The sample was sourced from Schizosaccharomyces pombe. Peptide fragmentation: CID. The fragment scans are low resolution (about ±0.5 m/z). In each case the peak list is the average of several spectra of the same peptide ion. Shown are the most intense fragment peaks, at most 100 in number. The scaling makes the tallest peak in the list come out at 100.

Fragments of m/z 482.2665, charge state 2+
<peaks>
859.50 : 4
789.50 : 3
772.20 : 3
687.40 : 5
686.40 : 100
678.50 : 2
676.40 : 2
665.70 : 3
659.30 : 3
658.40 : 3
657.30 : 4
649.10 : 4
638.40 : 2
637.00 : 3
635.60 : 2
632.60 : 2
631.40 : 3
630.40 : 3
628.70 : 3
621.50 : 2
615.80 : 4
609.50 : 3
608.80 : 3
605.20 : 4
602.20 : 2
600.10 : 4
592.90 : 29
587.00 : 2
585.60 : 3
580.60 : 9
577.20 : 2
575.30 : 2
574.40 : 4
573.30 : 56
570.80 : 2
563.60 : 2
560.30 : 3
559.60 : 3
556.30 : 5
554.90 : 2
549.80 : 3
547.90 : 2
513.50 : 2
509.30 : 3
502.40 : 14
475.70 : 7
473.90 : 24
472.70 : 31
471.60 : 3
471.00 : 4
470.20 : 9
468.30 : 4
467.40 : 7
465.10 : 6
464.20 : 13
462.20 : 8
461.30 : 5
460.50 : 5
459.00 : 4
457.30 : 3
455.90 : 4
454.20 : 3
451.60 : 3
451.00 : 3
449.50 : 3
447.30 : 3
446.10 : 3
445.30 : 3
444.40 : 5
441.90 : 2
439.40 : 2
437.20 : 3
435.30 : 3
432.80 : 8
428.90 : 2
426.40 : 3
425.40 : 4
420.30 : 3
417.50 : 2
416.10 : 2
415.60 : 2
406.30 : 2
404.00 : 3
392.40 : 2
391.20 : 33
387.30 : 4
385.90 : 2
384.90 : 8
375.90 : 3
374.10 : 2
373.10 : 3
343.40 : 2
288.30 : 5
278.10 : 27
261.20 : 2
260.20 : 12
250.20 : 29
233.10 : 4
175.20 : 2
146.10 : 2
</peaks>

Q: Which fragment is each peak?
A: 175.20 (y1); 250.20 (a2); 260.20 (b2-H2O); 278.10 (b2); 387.30 (y3); 391.20 (b3); 392.40 (b3 isotope); 462.20 (b4); 502.40 (y4); 556.30 (y5-NH3); 573.30 (y5); 574.40 (y5 isotope); 577.20 (b5); 659.30 (b6-NH3); 676.40 (b6); 686.40 (y6); 687.40 (y6 isotope); 789.50 (b7)

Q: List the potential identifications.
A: NYLADVLR, 0.99